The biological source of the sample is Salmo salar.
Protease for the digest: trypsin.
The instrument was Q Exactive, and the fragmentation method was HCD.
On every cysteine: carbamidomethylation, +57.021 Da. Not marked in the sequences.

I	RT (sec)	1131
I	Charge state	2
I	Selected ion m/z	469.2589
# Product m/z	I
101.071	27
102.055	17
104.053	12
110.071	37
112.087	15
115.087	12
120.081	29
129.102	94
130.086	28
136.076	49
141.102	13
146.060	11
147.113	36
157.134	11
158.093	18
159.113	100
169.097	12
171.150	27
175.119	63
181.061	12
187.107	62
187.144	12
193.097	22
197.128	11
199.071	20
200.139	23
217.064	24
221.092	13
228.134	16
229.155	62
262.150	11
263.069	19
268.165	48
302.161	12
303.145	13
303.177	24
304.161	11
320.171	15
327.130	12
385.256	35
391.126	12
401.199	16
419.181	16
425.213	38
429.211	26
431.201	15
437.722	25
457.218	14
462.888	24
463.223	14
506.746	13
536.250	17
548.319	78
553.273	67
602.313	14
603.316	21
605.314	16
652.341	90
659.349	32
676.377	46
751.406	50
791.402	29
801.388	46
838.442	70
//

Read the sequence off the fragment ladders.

For the precursor at m/z 469.2589 in charge state 2+, the neutral mass is 936.503 Da.

y series, reading in from the C-terminus, initial value water plus a proton (19.018):
y1 175.119: +156.101 = R
y2 262.150: +87.031 = S
y3 425.213: +163.063 = Y
y4 553.273: +128.060 = Q
y5 652.341: +99.068 = V
y6 751.406: +99.065 = V
y7 838.442: +87.036 = S
Whole peptide (MH+) minus the last y ion: 99.07 = V

Spectrum assigned to VSVVQYSR (calc. 936.503 Da).

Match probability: 0.99
Peak assignments: Imm-Q at 101.071, Imm-R-17 at 112.087, Imm-Y at 136.076, y1-17 at 158.093, a2 at 159.113, b2-18 at 169.097, y1 at 175.119, b2 at 187.107, int(VQ-28) at 200.139, int(VQ) at 228.134, y2 at 262.150, b3-18 at 268.165, y3 at 425.213, y4-17 at 536.250, y4 at 553.273, y5 at 652.341, y6 at 751.406, y7 at 838.442